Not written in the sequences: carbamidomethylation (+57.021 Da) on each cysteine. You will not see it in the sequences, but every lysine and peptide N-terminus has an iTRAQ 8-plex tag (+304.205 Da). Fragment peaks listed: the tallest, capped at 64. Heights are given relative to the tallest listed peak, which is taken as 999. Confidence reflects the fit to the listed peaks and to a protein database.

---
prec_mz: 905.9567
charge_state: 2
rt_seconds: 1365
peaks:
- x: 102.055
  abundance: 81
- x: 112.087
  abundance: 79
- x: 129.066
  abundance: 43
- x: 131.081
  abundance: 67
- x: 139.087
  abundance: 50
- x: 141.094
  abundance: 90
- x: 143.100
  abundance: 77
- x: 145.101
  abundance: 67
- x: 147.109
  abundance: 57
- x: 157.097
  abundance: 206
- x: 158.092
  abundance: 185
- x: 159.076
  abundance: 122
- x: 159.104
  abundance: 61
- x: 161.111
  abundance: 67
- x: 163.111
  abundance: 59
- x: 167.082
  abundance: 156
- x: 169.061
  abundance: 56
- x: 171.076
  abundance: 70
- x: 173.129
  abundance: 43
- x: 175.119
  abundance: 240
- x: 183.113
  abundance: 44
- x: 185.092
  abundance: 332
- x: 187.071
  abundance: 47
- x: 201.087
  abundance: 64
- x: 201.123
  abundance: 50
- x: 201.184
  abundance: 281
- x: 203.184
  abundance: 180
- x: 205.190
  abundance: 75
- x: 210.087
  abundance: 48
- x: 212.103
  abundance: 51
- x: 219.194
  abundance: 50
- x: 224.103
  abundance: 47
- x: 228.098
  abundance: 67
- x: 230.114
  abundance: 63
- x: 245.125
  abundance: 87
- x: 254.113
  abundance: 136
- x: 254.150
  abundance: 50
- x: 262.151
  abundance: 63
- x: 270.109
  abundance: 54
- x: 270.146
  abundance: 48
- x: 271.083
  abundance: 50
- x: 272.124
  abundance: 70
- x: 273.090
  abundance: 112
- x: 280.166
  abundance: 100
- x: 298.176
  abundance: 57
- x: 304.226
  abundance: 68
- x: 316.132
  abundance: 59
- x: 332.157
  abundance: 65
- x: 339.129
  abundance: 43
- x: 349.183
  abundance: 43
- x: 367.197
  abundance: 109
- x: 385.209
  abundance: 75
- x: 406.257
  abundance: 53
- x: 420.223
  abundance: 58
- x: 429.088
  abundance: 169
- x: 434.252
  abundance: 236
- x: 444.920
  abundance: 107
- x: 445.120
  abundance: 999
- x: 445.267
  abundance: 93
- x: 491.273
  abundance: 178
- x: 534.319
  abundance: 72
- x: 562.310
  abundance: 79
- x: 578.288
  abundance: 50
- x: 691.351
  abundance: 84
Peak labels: 102.06 is Imm-E | 112.09 is Imm-R-17 | 158.09 is y1-17 | 175.12 is y1 | 212.10 is internal SAA-18 | 230.11 is internal SAA | 245.13 is y2-17 | 254.11 is internal SPS-18 | 262.15 is y2 | 272.12 is internal SPS | 280.17 is internal PSL-18 | 298.18 is internal PSL | 332.16 is y3-17 | 349.18 is y3 | 385.21 is internal SPSL | 406.26 is a1 | 420.22 is y4 | 434.25 is b1 | 491.27 is b2 | 534.32 is a3 | 562.31 is b3 | 578.29 is y6 | 691.35 is b4
Plausible peptides:
1. EGAEGTSPSLSAASSR (99%)
Formula: C66[13C]7H123N22[15N]O30
Calculated monoisotopic mass: 1809.9011 Da
Precursor mass error: -1.3 ppm
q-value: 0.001
Order not shown by the fragments: G5-L10, S11-A12

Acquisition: Sample origin: Rattus rattus. Sample details: material: INS-1E insulinoma cells; strain: INS-1E. The proteins were cleaved with trypsin. Which instrument and fragmentation? LTQ Orbitrap Velos and HCD.